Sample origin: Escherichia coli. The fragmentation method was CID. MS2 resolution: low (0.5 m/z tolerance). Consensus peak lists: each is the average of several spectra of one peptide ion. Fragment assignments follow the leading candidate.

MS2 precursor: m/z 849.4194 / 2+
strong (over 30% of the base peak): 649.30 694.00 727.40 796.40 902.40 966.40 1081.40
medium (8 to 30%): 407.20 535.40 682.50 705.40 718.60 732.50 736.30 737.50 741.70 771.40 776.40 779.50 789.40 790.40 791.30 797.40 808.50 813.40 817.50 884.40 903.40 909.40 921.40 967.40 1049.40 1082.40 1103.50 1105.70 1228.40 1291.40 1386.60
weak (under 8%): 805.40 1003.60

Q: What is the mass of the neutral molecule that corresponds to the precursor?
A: Take the m/z, subtract 1.00728, multiply what remains by 2, and you get 1696.824 Da.

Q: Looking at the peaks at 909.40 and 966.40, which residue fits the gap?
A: The difference is 57.00, which corresponds to glycine (G), residue mass 57.02.

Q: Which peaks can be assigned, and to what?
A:
407.20  y3
535.40  y4
649.30  y5
727.40  y12-18^2
732.50  b6
736.30  y12^2
771.40  b7-18
789.40  b7
796.40  y6
797.40  y6 iso1
884.40  b8-18
902.40  b8
903.40  b8 iso1
909.40  y7
966.40  y8
967.40  y8 iso1
1049.40  b9
1081.40  y9
1082.40  y9 iso1
1228.40  y10
1291.40  b11

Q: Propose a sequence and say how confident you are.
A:
1) LIQDFDGIFNQTMR (very strong, 99%)

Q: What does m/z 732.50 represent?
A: The ion at m/z 732.50 is b6, corresponding to the first 6 residues (LIQDFD), charge 1+.

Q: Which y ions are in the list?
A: y3, y4, y5, y6, y7, y8, y9, y10 and y12.

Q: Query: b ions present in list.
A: b6, b7, b8, b9 and b11.

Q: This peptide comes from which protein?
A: Diguanylate cyclase DosC (dosC, P0AA89), residues 241 to 254.